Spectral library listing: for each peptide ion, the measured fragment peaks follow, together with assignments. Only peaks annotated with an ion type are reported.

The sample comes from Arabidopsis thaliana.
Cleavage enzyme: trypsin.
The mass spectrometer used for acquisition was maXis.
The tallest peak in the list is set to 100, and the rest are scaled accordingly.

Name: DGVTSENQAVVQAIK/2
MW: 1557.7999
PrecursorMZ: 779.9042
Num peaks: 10
272.126 36 b(3)
331.234 27 y(3)
373.173 31 b(4)
558.362 80 y(5)
657.425 31 y(6)
728.468 68 y(7)
970.566 68 y(9)
1099.606 52 y(10)
1186.640 100 y(11)
1287.685 72 y(12)
Posterior probability: 0.99